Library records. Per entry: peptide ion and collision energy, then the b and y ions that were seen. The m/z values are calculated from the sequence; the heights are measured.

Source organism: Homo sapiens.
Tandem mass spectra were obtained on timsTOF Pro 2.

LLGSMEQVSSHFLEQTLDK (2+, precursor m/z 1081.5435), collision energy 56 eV
284.197	63	b3
476.271	65	y4
502.269	76	b5
604.330	48	y5
733.373	63	y6
846.457	62	y7
858.439	75	b8
993.525	55	y8
1130.584	54	y9
1304.648	83	y11
1316.630	74	b12
1403.717	100	y12
1429.714	68	b13

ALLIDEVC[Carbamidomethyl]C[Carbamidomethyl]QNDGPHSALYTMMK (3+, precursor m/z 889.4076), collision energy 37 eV
298.213	54	b3
409.194	38	y3
411.297	16	b4
510.241	50	y4
526.324	77	b5
618.299	100	y11++
655.366	43	b6
754.435	54	b7
857.426	59	y7
876.879	65	y15++
944.458	31	y8
956.894	93	y16++
1006.428	74	y17++
1128.463	81	y19++
1185.005	53	y20++
1202.554	40	b10
1235.591	30	y11
1241.547	75	y21++
1592.720	34	y14

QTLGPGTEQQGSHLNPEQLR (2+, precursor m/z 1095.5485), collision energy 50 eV
416.262	100	y3
642.357	64	y5
655.341	52	b7
756.400	98	y6
784.384	36	b8
869.484	47	y7
1097.522	50	b11
1150.596	47	y10
1278.655	54	y11
1406.714	50	y12
1434.697	37	b14

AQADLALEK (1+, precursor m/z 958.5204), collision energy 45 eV
460.277	76	y4
499.251	34	b5
570.288	45	b6
573.361	21	y5
683.372	100	b7
688.388	61	y6
759.425	69	y7
812.415	57	b8

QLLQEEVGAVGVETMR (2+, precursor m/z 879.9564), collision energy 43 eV
242.150	100	b2
355.234	15	b3
483.293	76	b4
536.250	93	y4
612.335	52	b5
692.340	92	y6
741.378	66	b6
862.445	38	y8
919.467	70	y9
1018.535	77	y10
1124.595	40	b11
1147.578	71	y11
1276.620	7	y12
1404.679	15	y13

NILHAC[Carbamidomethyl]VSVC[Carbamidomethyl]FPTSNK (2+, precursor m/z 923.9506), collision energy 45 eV
348.188	65	y3
449.235	52	y4
478.277	61	b4
546.288	32	y5
549.314	40	b5
693.357	52	y6
709.345	82	b6
808.413	83	b7
853.387	30	y7
952.456	58	y8
994.514	53	b9
1154.545	37	b10
1298.587	100	y11
1369.624	52	y12
1506.683	29	y13
1586.745	7	b14

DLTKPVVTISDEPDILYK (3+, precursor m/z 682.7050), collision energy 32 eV
330.166	56	b3
423.260	64	y3
427.753	68	b8++
458.261	70	b4
527.811	94	b10++
536.344	75	y4
555.314	60	b5
649.846	83	b12++
651.371	43	y5
654.382	37	b6
748.424	31	y6
753.451	29	b7
854.498	100	b8
877.467	63	y7
909.498	76	y16++
967.582	30	b9
992.494	44	y8
1079.526	44	y9
1169.641	47	b11
1192.610	30	y10

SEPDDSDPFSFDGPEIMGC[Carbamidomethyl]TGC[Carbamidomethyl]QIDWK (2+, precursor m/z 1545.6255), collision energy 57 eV
333.192	40	y2
561.303	65	y4
746.247	42	b7
843.300	32	b8
906.414	37	y7
990.369	35	b9
1007.461	56	y8
1077.401	66	b10
1167.492	13	y9
1224.469	38	b11
1224.514	100	y10
1339.496	31	b12
1355.554	91	y11

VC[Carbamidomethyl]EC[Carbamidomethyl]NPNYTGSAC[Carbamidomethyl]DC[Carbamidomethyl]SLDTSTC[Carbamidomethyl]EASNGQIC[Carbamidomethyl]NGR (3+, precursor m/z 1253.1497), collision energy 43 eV
506.214	90	y4
663.223	80	b5
874.318	68	b7
918.421	65	y8
1037.381	46	b8
1076.490	100	y10
1138.429	93	b9

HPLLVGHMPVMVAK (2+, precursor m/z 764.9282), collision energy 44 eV
235.119	89	b2
317.218	60	y3
448.259	35	y4
560.355	48	b5
617.377	77	b6
644.380	100	y6
754.436	49	b7
775.420	65	y7
885.476	37	b8
912.479	54	y8
969.501	42	y9
1294.737	78	y12
1391.790	30	y13

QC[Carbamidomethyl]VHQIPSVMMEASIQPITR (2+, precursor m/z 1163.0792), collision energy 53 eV
388.165	100	b3
486.303	66	y4
525.224	94	b4
653.282	55	b5
766.366	99	b6
814.478	47	y7
1375.707	81	y12

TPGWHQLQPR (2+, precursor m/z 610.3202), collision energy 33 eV
256.129	83	b3
400.230	45	y3
442.208	46	b4
513.314	62	y4
579.267	38	b5
641.373	31	y5
707.326	43	b6
778.432	100	y6
948.469	36	b8
964.511	48	y7
1021.533	14	y8

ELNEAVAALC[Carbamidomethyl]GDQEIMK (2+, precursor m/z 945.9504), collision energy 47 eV
486.219	84	b4
557.257	100	b5
656.325	8	b6
980.418	52	y8
1093.502	51	y9
1164.539	43	y10
1235.576	54	y11

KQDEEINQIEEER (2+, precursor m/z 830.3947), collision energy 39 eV
372.188	5	b3
433.204	46	y3
501.230	40	b4
562.247	100	y4
630.273	67	b5
675.331	26	y5
743.357	71	b6
803.389	40	y6
857.400	38	b7
917.432	48	y7
985.458	31	b8
1030.516	22	y8
1098.543	58	b9
1227.585	14	b10
1288.602	27	y10
1403.629	26	y11
1531.687	5	y12